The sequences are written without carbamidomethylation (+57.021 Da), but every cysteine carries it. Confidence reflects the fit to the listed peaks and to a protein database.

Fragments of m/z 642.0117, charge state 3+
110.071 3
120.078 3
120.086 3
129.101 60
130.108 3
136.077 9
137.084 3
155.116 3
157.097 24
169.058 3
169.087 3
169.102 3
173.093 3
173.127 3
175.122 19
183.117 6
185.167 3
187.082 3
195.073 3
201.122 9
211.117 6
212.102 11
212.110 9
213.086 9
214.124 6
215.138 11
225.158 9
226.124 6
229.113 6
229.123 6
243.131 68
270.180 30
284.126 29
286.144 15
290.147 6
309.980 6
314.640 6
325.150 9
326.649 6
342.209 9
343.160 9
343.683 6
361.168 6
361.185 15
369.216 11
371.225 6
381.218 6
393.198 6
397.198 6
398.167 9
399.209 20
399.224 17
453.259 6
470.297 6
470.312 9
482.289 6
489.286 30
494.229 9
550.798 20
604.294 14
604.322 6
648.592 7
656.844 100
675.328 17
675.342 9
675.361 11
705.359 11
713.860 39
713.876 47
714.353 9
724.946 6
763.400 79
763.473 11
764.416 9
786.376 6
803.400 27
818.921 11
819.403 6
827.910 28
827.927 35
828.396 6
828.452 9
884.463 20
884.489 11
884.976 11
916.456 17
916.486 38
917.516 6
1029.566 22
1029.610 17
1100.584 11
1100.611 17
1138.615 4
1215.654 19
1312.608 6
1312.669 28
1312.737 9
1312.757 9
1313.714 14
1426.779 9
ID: GVIEVNPDALLQADKADR
Conf.: very strong, 99%
Modifications: none; Theoretical neutral mass: 1923.0062 Da; Mass error: +3.7 ppm; Share of listed intensity explained: 65%; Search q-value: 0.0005; Precursor neutral mass: 1923.013 Da; Order taken from the database: G1-V2
Identified fragments: a2 129.101 | b2 157.097 | y1 175.122 | internal EV-CO 201.122 | internal NP 212.102 | internal PD 213.086 | internal IE-CO 215.138 | internal EV 229.123 | internal IE 243.131 | b3 270.180 | internal PDA 284.126 | y2 290.147 | internal EVN-H2O 325.150 | internal EVN 343.160 | y3 361.185 | a4 371.225 | b4-H2O 381.218 | y7-H2O^2 393.198 | internal NPDA 398.167 | b4 399.224 | y4 489.286 | y10^2 550.798 | y5 604.294 | y12^2 656.844 | y6 675.342 | y13-NH3^2 705.359 | y13^2 713.860 | y13^2 iso1 714.353 | y14^2 763.400 | y7-NH3 786.376 | y7 803.400 | y15-H2O^2 818.921 | y15-NH3^2 819.403 | y15^2 827.927 | y16^2 884.463 | y16^2 iso1 884.976 | y8 916.486 | y9 1029.566 | y10 1100.611 | y11 1215.654 | y12 1312.669

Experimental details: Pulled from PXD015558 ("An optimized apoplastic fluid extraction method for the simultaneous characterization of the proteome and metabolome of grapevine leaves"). The sample was taken from Vitis vinifera. The sample: material: leaf apoplastic fluid; extract: apoplastic proteins, methanol/ammonium acetate precipitated, in-gel trypsin digest. Proteins were proteolysed with trypsin. MS used: TripleTOF 6600.